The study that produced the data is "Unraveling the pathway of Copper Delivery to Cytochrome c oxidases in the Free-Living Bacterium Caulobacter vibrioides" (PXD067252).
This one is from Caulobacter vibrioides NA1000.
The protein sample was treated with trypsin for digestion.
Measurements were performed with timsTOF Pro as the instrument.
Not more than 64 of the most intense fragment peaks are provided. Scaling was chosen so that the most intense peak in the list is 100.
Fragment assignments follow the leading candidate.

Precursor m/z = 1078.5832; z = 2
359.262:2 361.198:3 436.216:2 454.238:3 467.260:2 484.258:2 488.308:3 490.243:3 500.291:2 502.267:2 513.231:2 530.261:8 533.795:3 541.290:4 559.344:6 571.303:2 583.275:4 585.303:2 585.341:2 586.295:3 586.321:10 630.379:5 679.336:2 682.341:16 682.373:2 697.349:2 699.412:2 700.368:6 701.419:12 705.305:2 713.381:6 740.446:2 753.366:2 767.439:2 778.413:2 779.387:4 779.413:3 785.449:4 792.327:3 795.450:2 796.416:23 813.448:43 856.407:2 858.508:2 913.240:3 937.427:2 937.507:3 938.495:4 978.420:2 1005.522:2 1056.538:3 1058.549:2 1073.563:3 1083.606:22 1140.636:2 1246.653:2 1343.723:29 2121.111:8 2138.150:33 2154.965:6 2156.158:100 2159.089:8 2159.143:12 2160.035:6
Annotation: 359.262 [y3], 488.308 [y4], 533.795 [y11-NH3++], 559.344 [y5], 586.321 [b6], 630.379 [y6], 700.368 [b7], 701.419 [y7], 785.449 [a8], 796.416 [b8-NH3], 813.448 [b8], 1056.538 [b10-NH3], 1073.563 [b10], 1083.606 [y11], 1343.723 [y13], 2156.158 [precursor]
Ranked matches: {"ALVTNSNLPYPEGVAAAEVLK": "99%"}
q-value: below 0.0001; Species: Caulobacter vibrioides; Measured neutral mass: 2155.152 Da